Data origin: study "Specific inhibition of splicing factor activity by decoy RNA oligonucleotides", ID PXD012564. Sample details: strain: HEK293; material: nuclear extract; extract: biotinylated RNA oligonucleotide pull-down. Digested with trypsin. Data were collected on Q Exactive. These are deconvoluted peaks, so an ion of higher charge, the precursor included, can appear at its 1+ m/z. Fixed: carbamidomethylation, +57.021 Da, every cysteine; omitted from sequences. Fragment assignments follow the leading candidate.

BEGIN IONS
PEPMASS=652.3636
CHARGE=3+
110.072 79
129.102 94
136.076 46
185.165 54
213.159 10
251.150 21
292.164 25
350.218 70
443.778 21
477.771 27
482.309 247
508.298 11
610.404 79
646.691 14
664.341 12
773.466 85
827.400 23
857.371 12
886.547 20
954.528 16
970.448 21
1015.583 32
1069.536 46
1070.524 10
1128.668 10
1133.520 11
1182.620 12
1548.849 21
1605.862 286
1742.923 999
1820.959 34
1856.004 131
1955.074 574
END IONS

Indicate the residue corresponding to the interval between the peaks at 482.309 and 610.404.
Peak-to-peak difference 128.095; matches lysine (K), residue mass 128.095.

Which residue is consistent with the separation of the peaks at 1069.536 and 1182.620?
For a gap of 113.084, the match is leucine or isoleucine (L/I), with residue mass 113.084.

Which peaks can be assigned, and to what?
immonium H 110.072 | immonium Y 136.076 | a2 185.165 | b2 213.159 | internal LH 251.150 | internal YK 292.164 | b3 350.218 | y7^2 443.778 | y4 482.309 | y8^2 508.298 | y5 610.404 | precursor-NH3^3 646.691 | b6 664.341 | y6 773.466 | b7 827.400 | y7 886.547 | y8 1015.583 | b9 1069.536 | y9 1128.668 | b10 1182.620 | y12 1548.849 | y13 1605.862 | y14 1742.923 | y15 1856.004 | precursor 1955.074

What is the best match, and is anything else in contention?
VLHGEQYLELYKPLPR 99%

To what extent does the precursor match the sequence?
From the calculated m/z, 652.3632, an error of +0.7 ppm follows.

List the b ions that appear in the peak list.
b2, b3, b6, b7, b9 and b10.